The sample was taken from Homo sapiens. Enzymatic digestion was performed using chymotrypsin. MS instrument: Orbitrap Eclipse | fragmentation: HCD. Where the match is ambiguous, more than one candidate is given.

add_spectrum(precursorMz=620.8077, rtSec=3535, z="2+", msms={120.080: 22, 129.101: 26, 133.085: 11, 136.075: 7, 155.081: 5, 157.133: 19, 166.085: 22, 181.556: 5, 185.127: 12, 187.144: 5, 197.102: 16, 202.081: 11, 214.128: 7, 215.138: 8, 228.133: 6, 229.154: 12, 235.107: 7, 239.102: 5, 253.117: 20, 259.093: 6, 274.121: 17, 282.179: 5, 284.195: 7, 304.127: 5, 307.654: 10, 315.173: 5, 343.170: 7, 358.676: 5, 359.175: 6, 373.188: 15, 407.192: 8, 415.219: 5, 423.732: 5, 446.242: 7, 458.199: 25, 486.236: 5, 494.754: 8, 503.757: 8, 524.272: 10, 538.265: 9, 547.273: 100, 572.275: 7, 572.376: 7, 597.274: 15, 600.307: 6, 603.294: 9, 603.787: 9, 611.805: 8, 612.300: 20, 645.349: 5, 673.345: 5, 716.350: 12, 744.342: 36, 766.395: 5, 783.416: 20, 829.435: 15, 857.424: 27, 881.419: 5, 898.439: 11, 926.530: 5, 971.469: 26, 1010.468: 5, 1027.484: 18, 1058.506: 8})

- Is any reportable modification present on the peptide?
  No, nothing to report.

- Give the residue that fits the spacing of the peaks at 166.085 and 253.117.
  A residue mass of 87.032, that of serine (S), matches the observed gap of 87.032.

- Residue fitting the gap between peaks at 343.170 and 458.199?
  A difference of 115.029 is observed; it matches aspartate (D), residue mass 115.027.

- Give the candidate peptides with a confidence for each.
  1. GREDRFLNSF (secure)

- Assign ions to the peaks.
  166.085 is y1, 253.117 is y2, 783.416 is y6, 898.439 is y7, 1027.484 is y8, 214.128 is b2, 343.170 is b3, 458.199 is b4, 307.654 is b5 2+, 494.754 is b8 2+, 538.265 is b9 2+, 235.107 is y2-H2O, 766.395 is y6-NH3, 881.419 is y7-NH3, 1010.468 is y8-NH3, 197.102 is b2-NH3, 597.274 is b5-NH3, 744.342 is b6-NH3, 857.424 is b7-NH3, 971.469 is b8-NH3, 486.236 is b8-NH3 2+, 1058.506 is b9-NH3, 315.173 is a3, 611.805 is precursor-H2O 2+, 612.300 is precursor-NH3 2+, 202.081 is internal NS, 228.133 is internal LN, 120.080 is Imm-F

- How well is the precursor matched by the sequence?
  Theoretical m/z = 620.8071, thus error = +1.0 ppm.

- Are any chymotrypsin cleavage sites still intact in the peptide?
  The missed-cleavage count is 2, with no cut after F6 and L7.

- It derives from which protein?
  NADH dehydrogenase [ubiquinone] 1 alpha subcomplex subunit 9, mitochondrial (NDUFA9, Q16795), residues 208 to 217.